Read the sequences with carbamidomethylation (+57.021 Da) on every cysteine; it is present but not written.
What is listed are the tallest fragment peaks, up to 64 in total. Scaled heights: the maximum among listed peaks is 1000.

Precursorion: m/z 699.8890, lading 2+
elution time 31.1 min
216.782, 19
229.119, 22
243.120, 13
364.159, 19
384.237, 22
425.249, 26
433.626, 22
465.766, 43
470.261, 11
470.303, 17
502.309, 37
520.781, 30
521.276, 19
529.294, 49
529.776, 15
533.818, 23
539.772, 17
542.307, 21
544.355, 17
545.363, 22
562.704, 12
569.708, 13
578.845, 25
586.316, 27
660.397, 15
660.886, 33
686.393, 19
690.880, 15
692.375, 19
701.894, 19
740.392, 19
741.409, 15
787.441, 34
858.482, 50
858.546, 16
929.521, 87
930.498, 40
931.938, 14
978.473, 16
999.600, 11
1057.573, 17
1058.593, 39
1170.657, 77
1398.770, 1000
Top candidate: DLLQAAQDKLQR 99%
Mods: none
Chemical formula: C59H103N19O20
Monoisotopic mass: 1397.7627 Da
Precursor error: +0.6 ppm
Share of listed intensity explained: 68%
Bond coverage: 7 of 11
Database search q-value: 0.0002
From protein: Laminin subunit beta-2 (Lamb2, Q61292)
Observed mass: 1397.763 Da
Matched peaks:
b(2)	229.119
b(4)	470.261
y(9)-NH3++	520.781
y(9)++	529.294
y(4)	544.355
parent-H2O++	690.880
b(7)	740.392
y(6)	787.441
y(7)	858.482
y(8)	929.521
y(9)	1057.573
y(10)	1170.657
parent	1398.770

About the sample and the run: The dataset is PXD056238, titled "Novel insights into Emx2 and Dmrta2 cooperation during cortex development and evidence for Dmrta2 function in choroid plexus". The sample comes from Mus musculus. The proteins were cleaved with trypsin. The mass spectrometer was timsTOF Pro.